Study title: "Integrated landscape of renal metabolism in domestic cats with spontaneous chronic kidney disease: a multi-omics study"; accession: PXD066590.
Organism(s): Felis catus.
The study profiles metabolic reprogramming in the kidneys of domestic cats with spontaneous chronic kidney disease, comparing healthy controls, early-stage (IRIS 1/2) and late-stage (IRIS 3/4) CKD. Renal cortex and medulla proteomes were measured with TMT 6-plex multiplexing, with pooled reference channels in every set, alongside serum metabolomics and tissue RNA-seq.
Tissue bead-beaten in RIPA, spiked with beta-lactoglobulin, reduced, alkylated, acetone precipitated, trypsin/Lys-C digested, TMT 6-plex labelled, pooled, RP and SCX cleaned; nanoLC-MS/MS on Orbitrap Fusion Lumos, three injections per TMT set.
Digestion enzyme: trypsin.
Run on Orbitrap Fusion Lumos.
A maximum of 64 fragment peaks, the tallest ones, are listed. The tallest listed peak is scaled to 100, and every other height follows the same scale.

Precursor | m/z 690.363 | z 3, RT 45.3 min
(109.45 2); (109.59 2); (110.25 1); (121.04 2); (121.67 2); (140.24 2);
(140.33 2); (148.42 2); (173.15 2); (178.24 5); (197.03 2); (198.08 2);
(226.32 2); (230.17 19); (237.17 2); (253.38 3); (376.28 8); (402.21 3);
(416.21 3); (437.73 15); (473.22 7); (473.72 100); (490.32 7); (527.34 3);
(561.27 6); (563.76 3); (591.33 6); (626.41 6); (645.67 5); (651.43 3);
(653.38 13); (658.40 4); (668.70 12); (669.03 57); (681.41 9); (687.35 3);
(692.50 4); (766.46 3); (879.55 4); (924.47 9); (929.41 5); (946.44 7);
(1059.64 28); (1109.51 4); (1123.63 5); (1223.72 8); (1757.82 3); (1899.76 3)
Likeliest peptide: (+229.16)-SEDRNDPM(+15.99)LLYNK(+229.16) (99%)
Chemical formula: C83[13C]8H147N21[15N]2O29S
Monoisotopic mass: 2068.0665 Da
Bonds covered: 8 of 12
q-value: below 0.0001
Taxon: Felis catus
Order not fixed by the main ion series: S1-D3, R4-N5, P7-M8
Ions assigned: [(230.17, "intact tag"), (376.28, "y_1"), (416.21, "b_5^2"), (473.72, "b_6^2"), (490.32, "y_2"), (561.27, "b_3"), (653.38, "y_3"), (669.03, "parent-CH4SO^3"), (766.46, "y_4"), (879.55, "y_5"), (929.41, "b_6-NH3"), (946.44, "b_6"), (1059.64, "y_7-CH4SO"), (1123.63, "y_7")]